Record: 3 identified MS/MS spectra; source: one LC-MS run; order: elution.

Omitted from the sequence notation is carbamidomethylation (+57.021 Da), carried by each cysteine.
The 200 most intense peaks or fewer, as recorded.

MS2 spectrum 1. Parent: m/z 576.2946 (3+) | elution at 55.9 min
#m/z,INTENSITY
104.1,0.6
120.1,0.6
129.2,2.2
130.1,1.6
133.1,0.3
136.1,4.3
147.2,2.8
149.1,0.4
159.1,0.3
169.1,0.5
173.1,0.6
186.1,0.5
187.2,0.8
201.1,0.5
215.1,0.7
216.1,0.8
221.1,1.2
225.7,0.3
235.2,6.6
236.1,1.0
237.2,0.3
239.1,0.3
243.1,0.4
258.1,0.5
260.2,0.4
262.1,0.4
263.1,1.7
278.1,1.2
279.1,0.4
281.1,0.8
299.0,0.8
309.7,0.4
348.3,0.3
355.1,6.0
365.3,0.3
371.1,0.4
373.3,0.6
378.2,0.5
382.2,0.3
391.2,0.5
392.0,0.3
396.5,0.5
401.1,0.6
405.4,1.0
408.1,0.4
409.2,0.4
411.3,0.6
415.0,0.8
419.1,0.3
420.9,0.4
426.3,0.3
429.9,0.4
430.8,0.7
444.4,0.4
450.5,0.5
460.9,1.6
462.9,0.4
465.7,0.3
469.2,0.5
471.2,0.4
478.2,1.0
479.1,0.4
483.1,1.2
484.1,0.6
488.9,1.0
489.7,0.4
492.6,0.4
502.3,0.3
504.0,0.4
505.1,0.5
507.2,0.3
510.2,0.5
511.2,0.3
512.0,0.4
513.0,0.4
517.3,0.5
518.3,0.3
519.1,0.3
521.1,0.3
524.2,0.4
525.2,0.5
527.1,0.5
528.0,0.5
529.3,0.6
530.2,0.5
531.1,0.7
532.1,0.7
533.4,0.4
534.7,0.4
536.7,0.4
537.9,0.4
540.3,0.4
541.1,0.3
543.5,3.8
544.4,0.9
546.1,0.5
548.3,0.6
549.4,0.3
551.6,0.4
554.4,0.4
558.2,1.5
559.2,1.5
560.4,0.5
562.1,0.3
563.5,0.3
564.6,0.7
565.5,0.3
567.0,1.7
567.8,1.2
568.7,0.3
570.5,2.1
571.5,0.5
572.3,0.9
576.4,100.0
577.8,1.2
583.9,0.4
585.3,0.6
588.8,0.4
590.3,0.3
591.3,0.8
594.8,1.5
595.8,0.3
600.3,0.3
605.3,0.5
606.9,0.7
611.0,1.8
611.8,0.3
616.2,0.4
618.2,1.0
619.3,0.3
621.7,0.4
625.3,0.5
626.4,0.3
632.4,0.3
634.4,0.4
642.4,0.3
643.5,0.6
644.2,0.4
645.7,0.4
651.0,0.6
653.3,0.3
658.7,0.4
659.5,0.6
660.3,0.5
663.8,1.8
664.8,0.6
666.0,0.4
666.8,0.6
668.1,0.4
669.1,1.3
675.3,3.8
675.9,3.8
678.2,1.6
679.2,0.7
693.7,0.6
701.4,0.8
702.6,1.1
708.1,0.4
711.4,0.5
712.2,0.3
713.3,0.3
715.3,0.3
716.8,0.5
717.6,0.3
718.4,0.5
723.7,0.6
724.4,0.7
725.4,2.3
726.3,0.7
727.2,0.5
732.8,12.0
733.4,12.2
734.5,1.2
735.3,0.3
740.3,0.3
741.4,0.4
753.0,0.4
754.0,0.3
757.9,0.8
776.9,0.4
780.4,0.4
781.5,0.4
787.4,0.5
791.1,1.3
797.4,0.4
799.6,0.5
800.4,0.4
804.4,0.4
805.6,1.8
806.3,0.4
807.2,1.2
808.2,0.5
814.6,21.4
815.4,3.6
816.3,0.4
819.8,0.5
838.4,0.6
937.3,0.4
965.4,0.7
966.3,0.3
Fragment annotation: 147.2: y1, 278.1: y2, 391.2: y3, 591.3: y5, 611.0: y10++, 675.3: y11++, 732.8: y12++, 814.6: y13++, 543.5: y13+++, 263.1: b2, 378.2: b3, 725.4: b12++, 129.2: y1-H2O, 805.6: y13-H2O++, 235.2: a2, 570.5: prec-H2O+++, 104.1: M immonium, 136.1: Y immonium
Interpretation: VYDERKEESISLMK, very strong, 99%

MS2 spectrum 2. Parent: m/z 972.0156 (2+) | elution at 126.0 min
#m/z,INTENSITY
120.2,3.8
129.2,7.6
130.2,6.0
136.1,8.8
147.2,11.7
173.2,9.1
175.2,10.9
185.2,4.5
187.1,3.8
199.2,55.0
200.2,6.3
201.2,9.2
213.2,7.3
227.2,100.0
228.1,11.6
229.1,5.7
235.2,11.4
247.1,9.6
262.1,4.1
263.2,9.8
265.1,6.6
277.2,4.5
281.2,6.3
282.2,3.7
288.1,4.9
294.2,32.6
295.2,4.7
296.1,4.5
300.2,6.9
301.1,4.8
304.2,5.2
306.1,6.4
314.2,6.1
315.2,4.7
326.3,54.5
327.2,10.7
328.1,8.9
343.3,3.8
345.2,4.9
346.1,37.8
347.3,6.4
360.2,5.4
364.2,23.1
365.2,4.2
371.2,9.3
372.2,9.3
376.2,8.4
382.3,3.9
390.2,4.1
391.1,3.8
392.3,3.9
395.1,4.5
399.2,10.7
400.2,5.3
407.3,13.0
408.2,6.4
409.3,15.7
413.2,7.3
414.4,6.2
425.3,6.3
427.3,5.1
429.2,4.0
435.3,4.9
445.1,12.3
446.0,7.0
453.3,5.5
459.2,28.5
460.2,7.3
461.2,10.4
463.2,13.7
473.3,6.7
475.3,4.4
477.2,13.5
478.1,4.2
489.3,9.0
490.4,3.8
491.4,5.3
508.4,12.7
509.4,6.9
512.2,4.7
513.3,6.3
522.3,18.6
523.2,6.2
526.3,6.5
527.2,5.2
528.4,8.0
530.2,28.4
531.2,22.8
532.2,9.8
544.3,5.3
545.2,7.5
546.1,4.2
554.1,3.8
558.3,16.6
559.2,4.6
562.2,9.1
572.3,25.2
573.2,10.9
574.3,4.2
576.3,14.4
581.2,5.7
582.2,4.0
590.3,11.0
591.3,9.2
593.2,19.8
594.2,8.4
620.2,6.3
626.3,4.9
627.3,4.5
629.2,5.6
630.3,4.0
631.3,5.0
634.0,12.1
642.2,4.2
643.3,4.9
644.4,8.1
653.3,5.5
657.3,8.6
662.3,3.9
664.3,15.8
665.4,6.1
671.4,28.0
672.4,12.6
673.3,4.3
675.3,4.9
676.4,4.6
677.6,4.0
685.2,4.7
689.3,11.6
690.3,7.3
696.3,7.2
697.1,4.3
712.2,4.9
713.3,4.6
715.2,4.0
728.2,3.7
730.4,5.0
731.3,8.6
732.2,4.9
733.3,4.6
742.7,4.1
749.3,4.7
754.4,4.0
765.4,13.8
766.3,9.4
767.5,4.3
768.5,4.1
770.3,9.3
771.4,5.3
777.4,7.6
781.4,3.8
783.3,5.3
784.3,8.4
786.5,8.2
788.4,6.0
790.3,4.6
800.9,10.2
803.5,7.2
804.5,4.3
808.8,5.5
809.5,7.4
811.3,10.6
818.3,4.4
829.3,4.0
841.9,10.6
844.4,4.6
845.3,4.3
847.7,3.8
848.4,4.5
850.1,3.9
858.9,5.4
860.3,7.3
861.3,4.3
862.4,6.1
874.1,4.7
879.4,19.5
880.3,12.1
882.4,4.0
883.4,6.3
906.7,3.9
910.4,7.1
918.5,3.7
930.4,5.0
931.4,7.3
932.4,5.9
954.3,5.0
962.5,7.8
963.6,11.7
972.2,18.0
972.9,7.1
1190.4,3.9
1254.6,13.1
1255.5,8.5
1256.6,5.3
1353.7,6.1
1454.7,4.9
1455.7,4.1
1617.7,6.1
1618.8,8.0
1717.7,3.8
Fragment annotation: 147.2: y1, 294.2: y2, 407.3: y3, 522.3: y4, 593.2: y5, 664.3: y6, 765.4: y7, 879.4: y8, 1254.6: y11, 1353.7: y12, 1454.7: y13, 1617.7: y14, 227.2: b2, 326.3: b3, 489.3: b4, 590.3: b5, 689.3: b6, 277.2: y2-NH3, 576.3: y5-NH3, 862.4: y8-NH3, 572.3: b5-H2O, 671.4: b6-H2O, 199.2: a2, 461.2: a4, 136.1: Y immonium, 490.4: b4 isotope, 523.2: y4 isotope, 573.2: b5-H2O isotope, 594.2: y5 isotope, 665.4: y6 isotope, 672.4: b6-H2O isotope, 880.3: y8 isotope, 1255.5: y11 isotope, 1455.7: y13 isotope
Interpretation: LIVYTVVEM[Oxidation]NTAADIFK, very strong, 99%

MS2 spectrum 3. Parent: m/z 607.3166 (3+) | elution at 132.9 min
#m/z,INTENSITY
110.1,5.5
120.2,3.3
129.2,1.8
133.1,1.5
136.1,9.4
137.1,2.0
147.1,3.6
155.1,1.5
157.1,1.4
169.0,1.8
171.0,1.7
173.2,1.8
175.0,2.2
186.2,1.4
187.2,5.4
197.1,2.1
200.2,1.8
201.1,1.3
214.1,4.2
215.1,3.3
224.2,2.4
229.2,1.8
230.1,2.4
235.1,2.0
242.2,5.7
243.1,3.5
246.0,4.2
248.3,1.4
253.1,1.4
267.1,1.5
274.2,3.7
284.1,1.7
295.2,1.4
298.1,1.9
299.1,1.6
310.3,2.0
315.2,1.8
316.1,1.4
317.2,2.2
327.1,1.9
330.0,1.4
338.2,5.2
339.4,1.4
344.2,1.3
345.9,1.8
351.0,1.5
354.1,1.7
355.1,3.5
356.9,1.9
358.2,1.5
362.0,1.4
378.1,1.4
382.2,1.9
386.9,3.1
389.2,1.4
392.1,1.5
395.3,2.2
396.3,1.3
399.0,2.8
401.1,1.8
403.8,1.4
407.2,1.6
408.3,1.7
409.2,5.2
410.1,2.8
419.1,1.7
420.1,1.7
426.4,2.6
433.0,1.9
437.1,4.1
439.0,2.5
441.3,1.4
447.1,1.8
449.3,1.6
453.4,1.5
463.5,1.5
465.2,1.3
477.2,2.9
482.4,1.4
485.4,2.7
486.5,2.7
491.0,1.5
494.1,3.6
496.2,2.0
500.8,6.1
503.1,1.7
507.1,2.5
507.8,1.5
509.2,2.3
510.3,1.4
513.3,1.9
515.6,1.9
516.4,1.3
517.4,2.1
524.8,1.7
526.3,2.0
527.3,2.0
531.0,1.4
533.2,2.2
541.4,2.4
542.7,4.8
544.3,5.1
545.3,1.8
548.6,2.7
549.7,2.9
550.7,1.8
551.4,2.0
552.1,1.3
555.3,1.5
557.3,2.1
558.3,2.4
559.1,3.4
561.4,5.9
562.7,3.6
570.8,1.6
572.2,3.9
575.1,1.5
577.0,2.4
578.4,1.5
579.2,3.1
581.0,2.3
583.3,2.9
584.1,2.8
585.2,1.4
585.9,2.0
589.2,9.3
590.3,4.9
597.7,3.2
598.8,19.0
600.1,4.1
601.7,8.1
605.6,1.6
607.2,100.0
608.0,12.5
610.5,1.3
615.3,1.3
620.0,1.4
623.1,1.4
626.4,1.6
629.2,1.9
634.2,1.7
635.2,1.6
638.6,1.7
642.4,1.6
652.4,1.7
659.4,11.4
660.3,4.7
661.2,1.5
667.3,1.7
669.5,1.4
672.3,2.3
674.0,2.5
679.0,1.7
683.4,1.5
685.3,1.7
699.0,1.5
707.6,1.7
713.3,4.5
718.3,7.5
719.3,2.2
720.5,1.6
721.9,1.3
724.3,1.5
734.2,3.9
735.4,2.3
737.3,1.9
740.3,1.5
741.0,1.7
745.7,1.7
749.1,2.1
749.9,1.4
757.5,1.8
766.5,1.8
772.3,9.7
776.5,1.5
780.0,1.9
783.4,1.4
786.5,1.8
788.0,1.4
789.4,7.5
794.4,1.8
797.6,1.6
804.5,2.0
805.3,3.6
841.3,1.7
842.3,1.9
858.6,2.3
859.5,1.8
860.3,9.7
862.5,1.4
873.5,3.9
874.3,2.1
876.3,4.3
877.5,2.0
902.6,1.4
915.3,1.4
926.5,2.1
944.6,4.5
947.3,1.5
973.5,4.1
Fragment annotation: 147.1: y1, 317.2: y3, 544.3: y5, 659.4: y6, 772.3: y7, 386.9: y7++, 873.5: y8, 944.6: y9, 274.2: b2, 713.3: b5, 876.3: b6, 947.3: b7, 526.3: y5-H2O, 419.1: b3-H2O, 409.2: a3, 136.1: Y immonium, 545.3: y5 isotope, 660.3: y6 isotope, 874.3: y8 isotope, 877.5: b6 isotope
Interpretation: CLYYLYATLDLNAVK, very strong, 99%

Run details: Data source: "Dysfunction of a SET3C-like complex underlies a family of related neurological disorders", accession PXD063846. Organism: Mus musculus. Experimental condition: material: cells; treatment: bait: wild-type EGFP-ANKRD11. The digesting enzyme was trypsin. Fragmentation type: HCD. Fragments were measured at unit resolution, so match them within 0.5 m/z.